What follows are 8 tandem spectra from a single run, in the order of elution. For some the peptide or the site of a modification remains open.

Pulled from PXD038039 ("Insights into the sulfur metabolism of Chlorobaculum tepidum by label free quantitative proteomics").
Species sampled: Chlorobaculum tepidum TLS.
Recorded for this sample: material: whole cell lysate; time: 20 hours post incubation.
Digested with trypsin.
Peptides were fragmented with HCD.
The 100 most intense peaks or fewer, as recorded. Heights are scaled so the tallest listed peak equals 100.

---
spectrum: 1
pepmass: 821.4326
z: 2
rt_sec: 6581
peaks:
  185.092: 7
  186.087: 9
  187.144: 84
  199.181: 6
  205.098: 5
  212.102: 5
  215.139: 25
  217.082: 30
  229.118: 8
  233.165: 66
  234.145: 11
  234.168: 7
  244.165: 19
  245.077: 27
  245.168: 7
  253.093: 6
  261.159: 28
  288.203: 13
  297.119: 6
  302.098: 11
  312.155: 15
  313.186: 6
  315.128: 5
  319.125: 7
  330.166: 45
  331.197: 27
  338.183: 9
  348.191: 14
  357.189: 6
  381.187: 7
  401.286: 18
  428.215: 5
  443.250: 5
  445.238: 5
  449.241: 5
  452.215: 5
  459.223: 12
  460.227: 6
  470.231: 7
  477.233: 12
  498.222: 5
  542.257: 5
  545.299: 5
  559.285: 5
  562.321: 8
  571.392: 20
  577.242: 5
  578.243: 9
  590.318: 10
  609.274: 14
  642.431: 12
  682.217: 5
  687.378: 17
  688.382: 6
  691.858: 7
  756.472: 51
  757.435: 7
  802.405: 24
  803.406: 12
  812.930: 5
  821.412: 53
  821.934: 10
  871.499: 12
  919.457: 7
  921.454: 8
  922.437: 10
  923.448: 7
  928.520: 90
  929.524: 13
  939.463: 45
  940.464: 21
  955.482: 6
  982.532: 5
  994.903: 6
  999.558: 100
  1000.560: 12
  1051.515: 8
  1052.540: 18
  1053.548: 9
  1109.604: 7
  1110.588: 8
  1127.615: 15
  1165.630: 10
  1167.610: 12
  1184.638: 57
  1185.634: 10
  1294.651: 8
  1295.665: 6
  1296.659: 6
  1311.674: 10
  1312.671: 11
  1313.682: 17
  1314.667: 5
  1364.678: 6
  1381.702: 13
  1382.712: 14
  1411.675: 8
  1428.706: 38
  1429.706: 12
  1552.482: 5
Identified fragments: 234.145: y2 +SK, 331.197: y3 +P, 445.238: y4 +N, 559.285: y5 +N, 687.378: y6 +K, 802.405: y7 +D, 939.463: y8 +H, 470.231: y8^2+, 1052.540: y9 +I, 1165.630: y10 +L, 1381.702: y12 +SE, 261.159: b2 +FI, 348.191: b3 +S, 477.233: b4 +E, 590.318: b5 +L, 955.482: b8 +IHD, 1311.674: b11 +KNN, 313.186: y3-H2O, 428.215: y4-NH3, 542.257: y5-NH3, 921.454: y8-H2O, 922.437: y8-NH3, 1364.678: y12-NH3, 459.223: b4-H2O, 233.165: a2, 449.241: a4, 562.321: a5, 312.155: internal ISE-H2O, 330.166: internal ISE, 357.189: internal KNN, 381.187: internal HDK, 443.250: internal ISEL, 234.168: a2 M+1, 460.227: b4-H2O M+1, 688.382: y6 M+1, 803.406: y7 M+1, 923.448: y8-NH3 M+1, 940.464: y8 M+1, 1053.548: y9 M+1, 1312.671: b11 M+1, 1313.682: b11 M+2, 1382.712: y12 M+1
Call: FISELIHDKNNPSK
Probability: 99%
Other possibilities: none close
Organism: Chlorobaculum tepidum
Peptide ends: one end was not made by the enzyme
Order taken from the database: F1-I2, S13-K14

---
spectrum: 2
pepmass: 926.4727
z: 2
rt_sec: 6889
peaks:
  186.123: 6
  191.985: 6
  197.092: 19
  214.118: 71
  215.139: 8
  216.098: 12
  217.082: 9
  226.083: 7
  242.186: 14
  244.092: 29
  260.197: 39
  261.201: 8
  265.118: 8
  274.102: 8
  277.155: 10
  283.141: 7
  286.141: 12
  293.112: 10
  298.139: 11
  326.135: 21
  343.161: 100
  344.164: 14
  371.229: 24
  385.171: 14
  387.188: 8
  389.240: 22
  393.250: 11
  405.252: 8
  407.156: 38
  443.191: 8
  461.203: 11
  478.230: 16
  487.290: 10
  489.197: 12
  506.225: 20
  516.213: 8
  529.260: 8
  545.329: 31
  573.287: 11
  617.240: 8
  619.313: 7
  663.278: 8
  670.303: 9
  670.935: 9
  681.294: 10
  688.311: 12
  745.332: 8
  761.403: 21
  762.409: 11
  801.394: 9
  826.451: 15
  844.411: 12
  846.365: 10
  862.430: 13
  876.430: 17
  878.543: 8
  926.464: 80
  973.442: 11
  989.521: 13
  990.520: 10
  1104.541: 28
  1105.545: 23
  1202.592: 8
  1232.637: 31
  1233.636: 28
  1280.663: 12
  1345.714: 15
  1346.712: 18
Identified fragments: 260.197: y2 +IK, 389.240: y3 +E, 545.329: y5 +GV, 761.403: y7 +TD, 876.430: y8 +D, 989.521: y9 +L, 1104.541: y10 +D, 1232.637: y11 +K, 1345.714: y12 +L, 214.118: b2 +VN, 343.161: b3 +E, 506.225: b4 +Y, 619.313: b5 +L, 862.430: b7 +KD, 242.186: y2-H2O, 371.229: y3-H2O, 197.092: b2-NH3, 326.135: b3-NH3, 489.197: b4-NH3, 186.123: a2, 478.230: a4, 216.098: internal NE-CO, 217.082: internal DT, 226.083: internal NE-H2O, 244.092: internal NE, 265.118: internal EY-CO, 274.102: internal TDG, 277.155: internal YL, 286.141: internal GVE, 293.112: internal EY, 405.252: internal YLK, 407.156: internal NEY, 261.201: y2 M+1, 344.164: b3 M+1, 762.409: y7 M+1, 990.520: y9 M+1, 1105.545: y10 M+1, 1233.636: y11 M+1, 1346.712: y12 M+1
Call: VNEYLKDLDTDGVEIK via the M+1 peak
Probability: 99%
Other possibilities: none close
Organism: Chlorobaculum tepidum
Order taken from the database: V1-N2, T10-D11, G12-V13, I15-K16

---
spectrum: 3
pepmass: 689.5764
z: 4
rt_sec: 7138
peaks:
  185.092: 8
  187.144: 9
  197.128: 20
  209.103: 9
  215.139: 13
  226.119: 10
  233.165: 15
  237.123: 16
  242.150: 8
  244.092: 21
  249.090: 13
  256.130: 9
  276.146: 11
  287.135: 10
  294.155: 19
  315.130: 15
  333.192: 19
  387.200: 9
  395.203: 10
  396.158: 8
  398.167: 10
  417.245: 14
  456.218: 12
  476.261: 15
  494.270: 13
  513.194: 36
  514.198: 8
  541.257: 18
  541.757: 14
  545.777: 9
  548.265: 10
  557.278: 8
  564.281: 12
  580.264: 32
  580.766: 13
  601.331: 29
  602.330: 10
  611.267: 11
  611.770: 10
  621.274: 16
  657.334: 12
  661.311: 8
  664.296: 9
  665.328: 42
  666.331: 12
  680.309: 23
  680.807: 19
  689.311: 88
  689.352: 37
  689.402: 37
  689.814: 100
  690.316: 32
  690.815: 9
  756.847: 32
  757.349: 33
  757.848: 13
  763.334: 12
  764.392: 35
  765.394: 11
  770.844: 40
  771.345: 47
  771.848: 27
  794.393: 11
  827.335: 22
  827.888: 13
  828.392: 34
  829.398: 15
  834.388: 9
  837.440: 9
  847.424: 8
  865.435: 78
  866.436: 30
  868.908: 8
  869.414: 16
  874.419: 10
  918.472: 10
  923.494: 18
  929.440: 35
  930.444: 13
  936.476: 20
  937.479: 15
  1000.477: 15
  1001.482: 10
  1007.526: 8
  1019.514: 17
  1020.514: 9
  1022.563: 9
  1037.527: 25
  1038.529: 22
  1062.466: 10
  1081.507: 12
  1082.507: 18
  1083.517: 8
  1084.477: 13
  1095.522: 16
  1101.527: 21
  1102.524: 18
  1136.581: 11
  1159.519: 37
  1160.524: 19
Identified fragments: 417.245: y3 +LER, 564.281: y4 +M(+15.99), 665.328: y5 +T, 828.392: y6 +Y, 929.440: y7 +T, 1000.477: y8 +A, 1101.527: y9 +T, 294.155: b3 +GVH, 395.203: b4 +T, 494.270: b5 +V, 657.334: b6 +Y, 794.393: b7 +H, 865.435: b8 +A, 545.777: b10^2+ +PQ, 770.844: b14^2+, 287.135: y2-NH3, 601.331: y5-CH4SO, 764.392: y6-CH4SO, 456.218: y7-H2O^2+, 936.476: y8-CH4SO, 1037.527: y9-CH4SO, 276.146: b3-H2O, 476.261: b5-H2O, 847.424: b8-H2O, 680.309: b13-H2O^2+, 868.908: b16-H2O^2+, 837.440: a8, 398.167: internal PQGD, 513.194: internal PQGDD, 514.198: internal PQGDD M+1, 602.330: y5-CH4SO M+1, 666.331: y5 M+1, 680.807: b13-H2O^2+ M+1, 765.394: y6-CH4SO M+1, 771.345: b14^2+ M+1, 771.848: b14^2+ M+2, 829.398: y6 M+1, 866.436: b8 M+1, 869.414: b16-H2O^2+ M+1, 930.444: y7 M+1, 937.479: y8-CH4SO M+1, 1001.482: y8 M+1, 1038.529: y9-CH4SO M+1, 1102.524: y9 M+1
Call: GVHTVYHAPQGDDYITATYTM(+15.99)LER via the M+1 peak
Probability: 99%
Other possibilities: none close
Organism: Chlorobaculum tepidum
Order taken from the database: G1-H3, P9-Q10, G11-Y14, L22-R24

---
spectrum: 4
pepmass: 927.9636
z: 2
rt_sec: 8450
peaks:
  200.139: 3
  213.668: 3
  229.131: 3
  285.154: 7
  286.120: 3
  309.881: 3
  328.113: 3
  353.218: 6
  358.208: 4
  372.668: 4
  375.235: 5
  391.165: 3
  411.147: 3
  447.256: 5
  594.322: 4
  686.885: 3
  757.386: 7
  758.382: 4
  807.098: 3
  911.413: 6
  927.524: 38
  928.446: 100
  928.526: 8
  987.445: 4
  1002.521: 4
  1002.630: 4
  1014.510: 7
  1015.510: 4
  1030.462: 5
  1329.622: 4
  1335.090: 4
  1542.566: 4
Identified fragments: 447.256: y4, 594.322: y5 +F, 757.386: y6 +Y, 1014.510: y8 +AW, 285.154: b3 +GLN, 200.139: y2-H2O, 758.382: y6 M+1, 1015.510: y8 M+1
Call: GLNLQENAAWYFTQAK via the M+1 peak
Probability: 85%
Other possibilities: none close
Organism: Chlorobaculum tepidum
Order taken from the database: G1-N3, L4-A8, A9-W10, T13-K16

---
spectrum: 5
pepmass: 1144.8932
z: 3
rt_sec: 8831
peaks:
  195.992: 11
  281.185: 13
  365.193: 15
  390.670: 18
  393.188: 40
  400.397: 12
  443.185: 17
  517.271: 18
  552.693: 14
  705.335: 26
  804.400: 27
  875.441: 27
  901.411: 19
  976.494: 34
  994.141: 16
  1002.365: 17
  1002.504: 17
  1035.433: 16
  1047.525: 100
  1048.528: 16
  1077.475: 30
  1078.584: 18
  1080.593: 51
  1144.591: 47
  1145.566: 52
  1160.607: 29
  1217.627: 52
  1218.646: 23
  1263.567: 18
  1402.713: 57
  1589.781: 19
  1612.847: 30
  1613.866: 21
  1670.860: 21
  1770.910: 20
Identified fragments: 517.271: y5, 705.335: y7 +GM, 804.400: y8 +V, 875.441: y9 +A, 976.494: y10 +T, 1047.525: y11 +A, 1160.607: y12 +I, 1217.627: y13 +G, 1402.713: y15 +GQ, 1612.847: y17 +PL, 1770.910: y19 +TG, 393.188: b4, 1077.475: b10, 901.411: b18-H2O^2+, 365.193: a4, 1048.528: y11 M+1
Call: TPGHPEYGHTPGVETTTGPLGQGIATAVGMAAAER via the M+1 peak
Probability: 90%
Other possibilities: none close
Organism: Chlorobaculum tepidum
Order taken from the database: T1-H4, P5-T10, P11-T16, T17-G18, P19-L20, G21-Q22, G29-M30, A31-R35

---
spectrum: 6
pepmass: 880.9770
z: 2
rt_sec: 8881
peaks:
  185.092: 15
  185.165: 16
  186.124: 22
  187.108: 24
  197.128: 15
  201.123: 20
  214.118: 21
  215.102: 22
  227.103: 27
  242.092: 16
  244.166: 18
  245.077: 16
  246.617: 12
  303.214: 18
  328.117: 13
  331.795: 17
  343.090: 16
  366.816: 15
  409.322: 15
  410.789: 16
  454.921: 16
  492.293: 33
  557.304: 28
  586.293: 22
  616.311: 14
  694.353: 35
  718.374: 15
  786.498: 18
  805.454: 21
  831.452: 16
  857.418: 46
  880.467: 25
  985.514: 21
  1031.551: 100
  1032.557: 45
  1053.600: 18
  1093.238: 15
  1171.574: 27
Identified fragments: 805.454: y7, 1031.551: y9 +PE, 214.118: b2 +NV, 616.311: b6, 1171.574: b11-H2O, 186.124: a2, 1032.557: y9 M+1
Call: NVLM(+15.99)AAIPEAYVPSIR via the M+1 peak
Probability: 60%
Other possibilities: none close

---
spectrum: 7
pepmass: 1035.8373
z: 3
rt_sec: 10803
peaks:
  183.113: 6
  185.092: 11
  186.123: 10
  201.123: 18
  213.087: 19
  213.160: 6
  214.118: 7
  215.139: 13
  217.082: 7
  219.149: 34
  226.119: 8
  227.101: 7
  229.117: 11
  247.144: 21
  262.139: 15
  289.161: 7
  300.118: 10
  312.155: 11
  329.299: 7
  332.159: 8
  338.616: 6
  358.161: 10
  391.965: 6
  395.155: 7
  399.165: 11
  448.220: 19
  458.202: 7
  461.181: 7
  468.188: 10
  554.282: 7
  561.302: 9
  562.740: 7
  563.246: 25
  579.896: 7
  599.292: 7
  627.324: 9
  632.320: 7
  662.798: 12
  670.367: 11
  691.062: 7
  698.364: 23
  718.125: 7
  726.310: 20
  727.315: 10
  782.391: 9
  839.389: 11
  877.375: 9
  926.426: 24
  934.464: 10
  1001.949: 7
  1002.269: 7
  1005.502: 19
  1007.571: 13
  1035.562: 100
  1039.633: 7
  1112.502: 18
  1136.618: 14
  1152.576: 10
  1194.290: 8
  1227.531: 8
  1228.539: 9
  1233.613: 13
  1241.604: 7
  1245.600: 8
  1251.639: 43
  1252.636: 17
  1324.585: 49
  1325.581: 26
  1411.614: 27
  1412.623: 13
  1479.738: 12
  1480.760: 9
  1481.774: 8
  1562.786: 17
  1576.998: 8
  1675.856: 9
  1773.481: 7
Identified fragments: 262.139: y2 +DK, 448.220: y3 +W, 563.246: y4 +D, 726.310: y5 +Y, 839.389: y6 +L, 926.426: y7 +S, 1112.502: y8 +W, 1227.531: y9 +D, 1324.585: y10 +P, 662.798: y10^2+, 1411.614: y11 +S, 247.144: b2 +VF, 561.302: b6, 698.364: b7 +H, 1007.571: b10 +PVI, 1136.618: b11 +E, 1251.639: b12 +D, 1479.738: b14 +LD, 1233.613: b12-H2O, 1562.786: b15-H2O, 1675.856: b16-H2O, 219.149: a2, 670.367: a7, 183.113: internal LS-H2O, 185.092: internal SP, 201.123: internal LS, 213.087: internal PD, 213.160: internal VI, 215.139: internal TL, 217.082: internal DT, 229.117: internal DL, 300.118: internal SPD, 358.161: internal IED, 399.165: internal PDW, 554.282: internal PVIED, 727.315: y5 M+1, 1228.539: y9 M+1, 1252.636: b12 M+1, 1325.581: y10 M+1, 1412.623: y11 M+1
Call: VFATAAHPVIEDLDTLSPDWSLYDWDK via the M+1 peak
Probability: 99%
Other possibilities: none close
Organism: Chlorobaculum tepidum
Order taken from the database: V1-F2, A3-A6, P8-I10, L13-D14, T15-L16, D26-K27

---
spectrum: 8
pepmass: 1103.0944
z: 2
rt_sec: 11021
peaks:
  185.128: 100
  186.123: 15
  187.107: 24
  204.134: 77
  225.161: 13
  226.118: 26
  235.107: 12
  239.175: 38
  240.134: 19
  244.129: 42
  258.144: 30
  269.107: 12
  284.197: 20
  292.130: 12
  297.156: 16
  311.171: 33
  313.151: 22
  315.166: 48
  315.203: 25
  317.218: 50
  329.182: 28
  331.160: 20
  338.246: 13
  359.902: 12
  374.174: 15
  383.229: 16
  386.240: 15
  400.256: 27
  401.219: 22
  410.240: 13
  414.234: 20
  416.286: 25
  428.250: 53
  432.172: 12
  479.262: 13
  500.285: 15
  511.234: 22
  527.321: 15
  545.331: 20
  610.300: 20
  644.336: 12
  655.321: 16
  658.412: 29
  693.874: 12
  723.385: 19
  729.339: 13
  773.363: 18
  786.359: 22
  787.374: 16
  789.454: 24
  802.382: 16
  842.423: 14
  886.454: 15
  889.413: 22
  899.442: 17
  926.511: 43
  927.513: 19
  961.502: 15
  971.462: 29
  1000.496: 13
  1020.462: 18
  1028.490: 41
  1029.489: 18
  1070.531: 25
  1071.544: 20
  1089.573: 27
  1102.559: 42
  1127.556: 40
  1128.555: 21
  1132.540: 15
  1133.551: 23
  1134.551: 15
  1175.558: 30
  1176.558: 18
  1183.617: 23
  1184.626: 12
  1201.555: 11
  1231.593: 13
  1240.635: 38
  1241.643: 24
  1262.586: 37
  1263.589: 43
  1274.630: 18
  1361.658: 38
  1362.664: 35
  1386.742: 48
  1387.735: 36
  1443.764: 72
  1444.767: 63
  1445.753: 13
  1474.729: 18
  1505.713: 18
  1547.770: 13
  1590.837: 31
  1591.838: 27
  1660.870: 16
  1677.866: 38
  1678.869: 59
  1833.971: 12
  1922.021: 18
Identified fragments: 204.134: y2 +GK, 317.218: y3 +L, 416.286: y4 +V, 545.331: y5 +E, 658.412: y6 +L, 789.454: y7 +M, 926.511: y8 +H, 1089.573: y9 +Y, 1386.742: y12 +PSL, 693.874: y12^2+, 1443.764: y13 +G, 1590.837: y14 +F, 1677.866: y15 +S, 185.128: b2 +IA, 284.197: b3 +V, 428.250: b5 +SG, 527.321: b6 +V, 186.123: y2-H2O, 187.107: y2-NH3, 410.240: b5-H2O, 400.256: a5, 226.118: internal VSG-H2O, 240.134: internal AVS-H2O, 244.129: internal VSG, 258.144: internal AVS, 292.130: internal SFG, 315.166: internal AVSG, 331.160: internal SGVS, 374.174: internal MLE, 432.172: internal YHM, 511.234: internal HMLE, 729.339: internal PSLYHM, 927.513: y8 M+1, 1387.735: y12 M+1, 1444.767: y13 M+1, 1591.838: y14 M+1, 1678.869: y15 M+1
Call: IAVSGVSFGPSLYHMLEVLGK via the M+1 peak
Probability: 99%
Other possibilities: none close
Organism: Chlorobaculum tepidum
Order taken from the database: I1-A2, S4-G5, P10-L12, G20-K21